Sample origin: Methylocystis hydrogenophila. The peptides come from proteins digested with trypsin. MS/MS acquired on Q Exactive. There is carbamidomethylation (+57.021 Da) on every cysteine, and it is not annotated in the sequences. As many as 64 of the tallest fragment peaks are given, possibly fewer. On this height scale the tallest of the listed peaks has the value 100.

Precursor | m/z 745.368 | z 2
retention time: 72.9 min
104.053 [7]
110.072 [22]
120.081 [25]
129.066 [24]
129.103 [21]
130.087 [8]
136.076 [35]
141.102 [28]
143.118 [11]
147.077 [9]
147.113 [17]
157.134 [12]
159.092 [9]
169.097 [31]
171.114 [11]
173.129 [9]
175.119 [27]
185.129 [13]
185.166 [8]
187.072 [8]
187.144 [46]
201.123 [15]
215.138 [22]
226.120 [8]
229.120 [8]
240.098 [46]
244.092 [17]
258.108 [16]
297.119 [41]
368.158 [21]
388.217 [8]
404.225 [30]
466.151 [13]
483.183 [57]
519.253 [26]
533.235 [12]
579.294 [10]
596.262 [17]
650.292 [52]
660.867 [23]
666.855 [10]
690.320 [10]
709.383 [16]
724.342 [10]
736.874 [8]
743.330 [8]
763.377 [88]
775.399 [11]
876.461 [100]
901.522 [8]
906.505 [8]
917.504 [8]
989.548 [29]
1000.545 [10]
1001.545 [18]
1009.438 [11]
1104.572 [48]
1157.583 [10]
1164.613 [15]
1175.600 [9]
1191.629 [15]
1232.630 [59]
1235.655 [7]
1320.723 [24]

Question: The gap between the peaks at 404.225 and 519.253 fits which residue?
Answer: For a gap of 115.028, the match is aspartate (D), with residue mass 115.027.

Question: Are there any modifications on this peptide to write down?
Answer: None to report.

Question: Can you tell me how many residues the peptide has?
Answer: Residue count: 14.

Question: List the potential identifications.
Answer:
1. EQGADILLMDTAGR 99%

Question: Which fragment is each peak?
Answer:
876.461: y8
763.377: y7
1232.630: y12
483.183: b5-H2O
650.292: y6
1104.572: y10
240.098: b2-H2O
297.119: b3-H2O
404.225: y4
989.548: y9
175.119: y1
519.253: y5
129.066: GA internal
368.158: b4-H2O
596.262: b6-H2O
244.092: GAD internal
258.108: b2
201.123: DI-CO internal
1175.600: y11
187.072: AD internal
229.120: DI internal
104.053: imm M

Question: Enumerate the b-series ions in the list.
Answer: b2.

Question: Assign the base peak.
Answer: m/z 876.461 represents y8, namely the last 8 residues (LLMDTAGR), charge 1+.

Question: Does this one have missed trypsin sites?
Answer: No.